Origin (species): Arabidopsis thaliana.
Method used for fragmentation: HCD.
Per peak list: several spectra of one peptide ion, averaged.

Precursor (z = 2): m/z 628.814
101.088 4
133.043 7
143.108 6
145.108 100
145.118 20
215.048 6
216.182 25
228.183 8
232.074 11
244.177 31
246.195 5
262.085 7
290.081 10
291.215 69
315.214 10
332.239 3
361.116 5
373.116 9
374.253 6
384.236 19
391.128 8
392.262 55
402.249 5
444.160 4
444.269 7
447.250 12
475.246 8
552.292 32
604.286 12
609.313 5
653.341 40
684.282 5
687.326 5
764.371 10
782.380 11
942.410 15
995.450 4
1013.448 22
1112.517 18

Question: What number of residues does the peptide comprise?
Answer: A total of 8 residues.

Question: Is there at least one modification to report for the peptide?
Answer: Yes. Modification(s): an iTRAQ 4-plex tag on the N-terminus, carbamidomethylation on C3, carbamidomethylation on C6 and an iTRAQ 4-plex tag on K8.

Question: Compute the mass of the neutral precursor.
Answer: 1255.613 Da; that is (m/z − 1.00728) times 2.

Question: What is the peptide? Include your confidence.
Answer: (itraq4)-VAC(cam)ETC(cam)TK(itraq4) (0.99)

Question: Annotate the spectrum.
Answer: 145.108 = cleaved tag, 291.215 = y1, 392.262 = y2, 653.341 = y4, 552.292 = y3, 244.177 = b1, 216.182 = a1, 1013.448 = y7, 942.410 = y6, 604.286 = b4, 447.250 = a3, 782.380 = y5, 232.074 = internal-AC(cam), 315.214 = b2, 290.081 = internal-C(cam)E, 764.371 = y5-18, 373.116 = internal-C(cam)ET-18, 391.128 = internal-C(cam)ET, 475.246 = b3, 133.043 = imm. C(cam), 262.085 = internal-TC(cam), 374.253 = y2-18, 687.326 = b5-18, 361.116 = internal-AC(cam)E

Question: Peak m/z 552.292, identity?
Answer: m/z 552.292 corresponds to y3, i.e. the last 3 residues (CTK), charge 1+.

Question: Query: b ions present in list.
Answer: b1, b2, b3 and b4.

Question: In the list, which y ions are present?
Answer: y1, y2, y3, y4, y5, y6 and y7.